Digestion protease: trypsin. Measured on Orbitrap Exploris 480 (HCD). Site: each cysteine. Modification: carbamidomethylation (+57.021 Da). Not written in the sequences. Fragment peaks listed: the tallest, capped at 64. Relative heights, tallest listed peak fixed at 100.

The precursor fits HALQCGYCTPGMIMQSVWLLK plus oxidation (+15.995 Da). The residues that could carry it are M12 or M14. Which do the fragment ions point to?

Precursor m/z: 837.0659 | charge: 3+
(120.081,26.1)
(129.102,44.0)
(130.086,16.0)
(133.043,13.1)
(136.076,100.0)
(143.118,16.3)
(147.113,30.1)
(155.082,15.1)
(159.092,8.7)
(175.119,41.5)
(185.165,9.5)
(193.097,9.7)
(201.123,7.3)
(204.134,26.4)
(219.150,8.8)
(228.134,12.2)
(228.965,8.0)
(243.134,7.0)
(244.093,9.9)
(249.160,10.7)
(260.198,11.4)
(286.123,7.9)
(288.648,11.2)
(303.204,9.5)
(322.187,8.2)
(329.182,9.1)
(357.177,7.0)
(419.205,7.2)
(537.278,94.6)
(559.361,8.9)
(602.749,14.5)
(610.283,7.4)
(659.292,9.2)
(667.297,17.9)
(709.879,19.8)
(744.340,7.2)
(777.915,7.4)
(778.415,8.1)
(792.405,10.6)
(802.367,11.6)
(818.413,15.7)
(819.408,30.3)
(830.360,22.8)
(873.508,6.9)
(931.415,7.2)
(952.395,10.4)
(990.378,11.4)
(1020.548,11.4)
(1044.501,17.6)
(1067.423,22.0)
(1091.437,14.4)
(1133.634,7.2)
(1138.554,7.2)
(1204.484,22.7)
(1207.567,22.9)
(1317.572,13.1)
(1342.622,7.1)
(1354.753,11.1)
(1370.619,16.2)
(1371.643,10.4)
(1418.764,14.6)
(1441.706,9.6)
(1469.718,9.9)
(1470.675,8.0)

HALQCGYCTPGMIM(+15.99)QSVWLLK, modified at M14. Checked against y8 at 1020.548 and y9 at 1133.634: M14 fits, no fit for M12.

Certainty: high
Marked peaks: 129.10 is y1-H2O, 130.09 is y1-NH3, 133.04 is imm. C(cam), 136.08 is imm. Y, 147.11 is y1, 159.09 is imm. W, 260.20 is y2, 286.12 is int PGM, 322.19 is b3, 559.36 is y4, 610.28 is b5, 667.30 is b6, 709.88 is y12++, 802.37 is a7, 830.36 is b7, 873.51 is y7, 990.38 is b8, 1020.55 is y8, 1091.44 is b9, 1133.63 is y9, 1354.75 is y12-CH4SO, 1418.76 is y12